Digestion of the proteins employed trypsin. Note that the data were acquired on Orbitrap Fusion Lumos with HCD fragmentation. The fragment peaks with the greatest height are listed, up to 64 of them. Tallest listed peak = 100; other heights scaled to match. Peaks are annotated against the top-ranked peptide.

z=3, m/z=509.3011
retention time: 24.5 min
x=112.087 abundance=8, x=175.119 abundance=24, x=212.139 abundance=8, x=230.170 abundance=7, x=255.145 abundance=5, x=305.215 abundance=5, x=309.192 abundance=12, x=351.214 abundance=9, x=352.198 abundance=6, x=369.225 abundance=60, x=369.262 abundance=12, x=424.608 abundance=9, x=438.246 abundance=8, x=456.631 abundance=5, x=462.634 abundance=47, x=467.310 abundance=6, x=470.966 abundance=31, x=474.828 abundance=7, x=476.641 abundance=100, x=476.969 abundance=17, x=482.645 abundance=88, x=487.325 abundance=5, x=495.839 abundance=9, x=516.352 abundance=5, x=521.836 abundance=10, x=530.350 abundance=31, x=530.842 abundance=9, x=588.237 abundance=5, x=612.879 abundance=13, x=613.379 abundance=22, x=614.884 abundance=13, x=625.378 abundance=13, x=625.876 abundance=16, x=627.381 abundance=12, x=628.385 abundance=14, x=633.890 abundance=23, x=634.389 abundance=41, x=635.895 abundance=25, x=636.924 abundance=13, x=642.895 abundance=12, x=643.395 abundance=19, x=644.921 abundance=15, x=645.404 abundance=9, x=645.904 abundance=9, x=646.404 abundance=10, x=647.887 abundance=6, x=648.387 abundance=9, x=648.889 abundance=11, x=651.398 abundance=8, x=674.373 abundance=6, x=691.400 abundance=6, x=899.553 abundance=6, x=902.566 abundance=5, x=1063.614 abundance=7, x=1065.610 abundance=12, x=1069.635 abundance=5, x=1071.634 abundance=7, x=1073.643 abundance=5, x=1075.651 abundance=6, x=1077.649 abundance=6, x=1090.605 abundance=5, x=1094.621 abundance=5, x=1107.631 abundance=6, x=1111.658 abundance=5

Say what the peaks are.
imm R-NH3 at 112.09 | y(1)+ at 175.12 | y(2)-NH3+ at 255.15 | tag ion at 305.22 | y(3)-H2O+ at 351.21 | y(3)-NH3+ at 352.20 | y(3)+ at 369.23 | b(1)++ at 369.26 | y(4)-H3PO4+ at 438.25 | precursor-H3PO4+++ at 476.64 | b(3)-NH3++ at 487.33 | b(3)++ at 495.84 | b(4)-H3PO4++ at 530.35 | y(6)-H3PO4+ at 691.40

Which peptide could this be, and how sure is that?
1. [TMTpro]-K[TMTpro]PRS[Phospho]PPR - highly likely

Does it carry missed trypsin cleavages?
The sequence shows 1: after R3.

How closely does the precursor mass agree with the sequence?
The calculated value is m/z 509.3002, and the resulting error is +1.8 ppm.

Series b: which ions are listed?
b1 and b3.